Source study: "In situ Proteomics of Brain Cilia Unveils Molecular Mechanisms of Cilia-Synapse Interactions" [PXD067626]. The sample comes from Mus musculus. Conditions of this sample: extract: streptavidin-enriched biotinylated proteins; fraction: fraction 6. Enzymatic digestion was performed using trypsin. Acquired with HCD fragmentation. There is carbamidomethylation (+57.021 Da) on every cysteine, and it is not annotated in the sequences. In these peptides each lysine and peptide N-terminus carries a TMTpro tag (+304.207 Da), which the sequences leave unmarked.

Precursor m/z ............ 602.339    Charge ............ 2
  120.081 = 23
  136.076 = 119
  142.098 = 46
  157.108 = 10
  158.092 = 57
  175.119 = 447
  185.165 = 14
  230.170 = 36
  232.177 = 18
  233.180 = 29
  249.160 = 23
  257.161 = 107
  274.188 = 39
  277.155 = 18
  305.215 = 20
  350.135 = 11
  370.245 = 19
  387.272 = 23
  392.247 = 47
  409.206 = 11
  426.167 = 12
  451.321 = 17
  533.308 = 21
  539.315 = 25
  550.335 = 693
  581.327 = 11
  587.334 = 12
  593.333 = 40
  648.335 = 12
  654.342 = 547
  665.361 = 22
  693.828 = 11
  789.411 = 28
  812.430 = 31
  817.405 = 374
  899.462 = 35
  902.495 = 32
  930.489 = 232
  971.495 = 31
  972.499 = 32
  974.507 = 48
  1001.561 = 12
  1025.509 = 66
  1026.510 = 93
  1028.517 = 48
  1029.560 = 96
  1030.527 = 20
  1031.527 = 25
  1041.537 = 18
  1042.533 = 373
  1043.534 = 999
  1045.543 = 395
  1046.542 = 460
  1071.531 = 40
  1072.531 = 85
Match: SFDYIVR - very strong
Modified residues: only the fixed ones
Calculated monoisotopic mass: 1202.6620 Da
Explained intensity: 51%
Cleavages seen: 6 of 6
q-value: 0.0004
Taxon: Mus musculus
Measured neutral mass: 1202.663 Da
Residues the ladder does not order: none
Annotated peaks: 120.08 [imm F]; 136.08 [imm Y]; 157.11 [y1-H2O]; 158.09 [y1-NH3]; 175.12 [y1]; 249.16 [YI-CO internal]; 257.16 [y2-NH3]; 274.19 [y2]; 277.16 [YI internal]; 305.22 [intact tag]; 370.25 [y3-NH3]; 387.27 [y3]; 392.25 [b1]; 426.17 [FDY internal]; 533.31 [y4-NH3]; 539.32 [b2]; 550.34 [y4]; 593.33 [precursor-H2O++]; 648.34 [y5-NH3]; 654.34 [b3]; 665.36 [y5]; 789.41 [a4]; 812.43 [y6]; 817.41 [b4]; 902.50 [a5]; 930.49 [b5]; 1001.56 [a6]; 1029.56 [b6]